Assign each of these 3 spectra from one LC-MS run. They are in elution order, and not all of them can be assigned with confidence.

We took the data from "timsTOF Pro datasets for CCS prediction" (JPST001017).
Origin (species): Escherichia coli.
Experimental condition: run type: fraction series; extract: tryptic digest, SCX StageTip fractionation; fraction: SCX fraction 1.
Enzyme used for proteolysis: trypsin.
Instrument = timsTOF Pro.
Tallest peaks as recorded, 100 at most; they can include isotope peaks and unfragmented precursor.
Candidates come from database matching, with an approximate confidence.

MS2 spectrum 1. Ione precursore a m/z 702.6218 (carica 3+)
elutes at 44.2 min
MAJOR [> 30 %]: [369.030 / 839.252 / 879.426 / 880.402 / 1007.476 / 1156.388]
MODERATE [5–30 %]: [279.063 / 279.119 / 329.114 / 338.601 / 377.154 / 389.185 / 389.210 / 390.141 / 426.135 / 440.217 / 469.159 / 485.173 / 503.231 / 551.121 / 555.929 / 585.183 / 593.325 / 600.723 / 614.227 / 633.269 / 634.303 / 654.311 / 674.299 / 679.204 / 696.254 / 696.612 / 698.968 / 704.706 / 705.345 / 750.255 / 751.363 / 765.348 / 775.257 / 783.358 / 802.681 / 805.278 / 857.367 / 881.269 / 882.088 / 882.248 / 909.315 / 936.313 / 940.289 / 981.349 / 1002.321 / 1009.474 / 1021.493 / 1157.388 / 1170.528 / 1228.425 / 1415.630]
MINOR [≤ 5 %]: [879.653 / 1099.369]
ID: YC[+57.0215]HM[+15.9949]AC[+57.0215]PYGAPQYNETK
Match confidence: fairly high
Intensity explained: 43% | Cleavages seen: 6 of 16 | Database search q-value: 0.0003 | Observed mass: 2104.844 Da | Order not shown by the fragments: Y1-C6, P11-Q12, Y13-K17
Explained peaks: 440.217 y7++; 614.227 b10++; 634.303 y11++; 654.311 y5; 696.612 precursor-H2O+++; 765.348 y6-NH3; 775.257 b6-CH4SO; 839.252 b6; 879.426 y7; 936.313 b7; 1007.476 y9; 1099.369 b8; 1156.388 b9; 1157.388 b9 iso1; 1170.528 y10

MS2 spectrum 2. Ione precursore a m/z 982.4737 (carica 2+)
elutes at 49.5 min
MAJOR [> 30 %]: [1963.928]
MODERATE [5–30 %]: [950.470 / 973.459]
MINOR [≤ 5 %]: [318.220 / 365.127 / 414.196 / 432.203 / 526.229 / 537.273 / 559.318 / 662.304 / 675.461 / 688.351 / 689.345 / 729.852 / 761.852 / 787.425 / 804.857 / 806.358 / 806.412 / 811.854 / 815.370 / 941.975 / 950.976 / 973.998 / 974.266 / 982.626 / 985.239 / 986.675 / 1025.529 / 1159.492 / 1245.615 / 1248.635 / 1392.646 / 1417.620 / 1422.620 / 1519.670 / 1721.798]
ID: EILSEM[+15.9949]GYTHVENAGGLK
Match confidence: low
Observed mass: 1962.933 Da
Explained peaks: 559.318 y6; 688.351 y7; 787.425 y8; 804.857 y15++; 815.370 b15-H2O++; 950.470 precursor-CH4SO++; 950.976 precursor-CH4SO++ iso1; 973.459 precursor-H2O++; 1025.529 y10; 1159.492 b10-H2O; 1245.615 y12; 1392.646 y13; 1519.670 b13; 1721.798 y16

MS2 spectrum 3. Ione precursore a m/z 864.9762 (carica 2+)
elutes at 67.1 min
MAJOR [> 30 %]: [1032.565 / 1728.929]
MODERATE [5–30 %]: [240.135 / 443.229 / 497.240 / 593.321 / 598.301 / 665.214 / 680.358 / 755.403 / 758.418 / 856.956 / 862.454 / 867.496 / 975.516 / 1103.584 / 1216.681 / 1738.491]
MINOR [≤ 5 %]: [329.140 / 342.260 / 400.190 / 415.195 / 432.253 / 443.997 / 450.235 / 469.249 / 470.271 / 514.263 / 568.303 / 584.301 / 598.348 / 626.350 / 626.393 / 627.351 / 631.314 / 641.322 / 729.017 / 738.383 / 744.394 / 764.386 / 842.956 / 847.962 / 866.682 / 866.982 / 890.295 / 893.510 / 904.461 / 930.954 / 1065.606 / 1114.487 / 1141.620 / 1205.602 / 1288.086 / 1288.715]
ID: NVDLALAGITITDERK
Match confidence: fairly high
Intensity explained: 58% | Cleavages seen: 7 of 15 | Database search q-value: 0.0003 | Observed mass: 1727.938 Da | Order not shown by the fragments: N1-V2, L4-A5, G8-I9, T10-D13, E14-K16
Explained peaks: 329.140 b3; 432.253 y3; 598.348 a6; 626.350 b6; 631.314 y5-NH3; 680.358 b7-NH3; 744.394 y6-NH3; 758.418 y14++; 862.454 y7; 867.496 b9; 1032.565 y9; 1103.584 y10; 1216.681 y11; 1728.929 precursor